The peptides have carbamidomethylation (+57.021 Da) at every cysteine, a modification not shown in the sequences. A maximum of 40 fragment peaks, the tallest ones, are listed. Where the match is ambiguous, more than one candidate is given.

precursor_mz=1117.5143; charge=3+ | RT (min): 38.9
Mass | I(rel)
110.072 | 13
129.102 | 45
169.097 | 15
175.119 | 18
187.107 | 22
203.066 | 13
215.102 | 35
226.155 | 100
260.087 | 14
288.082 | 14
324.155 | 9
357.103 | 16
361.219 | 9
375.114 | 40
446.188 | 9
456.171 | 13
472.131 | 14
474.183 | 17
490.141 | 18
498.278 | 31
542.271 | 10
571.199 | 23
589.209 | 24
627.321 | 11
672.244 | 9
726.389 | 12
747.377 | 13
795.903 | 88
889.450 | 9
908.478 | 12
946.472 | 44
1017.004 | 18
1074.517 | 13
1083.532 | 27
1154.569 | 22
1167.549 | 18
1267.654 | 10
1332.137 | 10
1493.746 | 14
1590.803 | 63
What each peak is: 175.119: y1, 361.219: y3, 498.278: y4, 627.321: y5, 726.389: y6, 889.450: y7, 946.472: y8, 1083.532: y9, 542.271: y9²⁺, 1154.569: y10, 1267.654: y11, 1493.746: y13, 747.377: y13²⁺, 1590.803: y14, 795.903: y14²⁺, 908.478: y16²⁺, 1017.004: y18²⁺, 1074.517: y19²⁺, 1167.549: y21²⁺, 1332.137: y24²⁺, 215.102: b2, 474.183: b5, 589.209: b6, 456.171: b5-H2O, 571.199: b6-H2O, 187.107: a2, 446.188: a5, 203.066: internal-DS, 226.155: internal-PK, 260.087: internal-DSG, 288.082: internal-GN[Deamidated]D, 324.155: internal-PPE, 375.114: internal-DSGN[Deamidated], 110.072: immonium H
Putative peptide: VDSGN[Deamidated]DVTDIADDGCPKPPEIAHGYVEHSVR
Certainty: 0.98
Chemical formula: C141H216N40O53S
Theoretical neutral mass: 3349.5157 Da
Share of listed intensity explained: 87%
Taxon: Homo sapiens
Residues whose order the peaks leave open: V1-D2, S3-N5, T8-I10, A11-D12, G14-C15, P16-K17, P19-E20, S29-V30

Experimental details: Biological source: Homo sapiens. Recorded for this sample: material: peripheral blood mononuclear cell culture supernatant; treatment: untreated control; extract: secreted proteins; method: Q Exactive shotgun proteomics. The fragmentation method was HCD.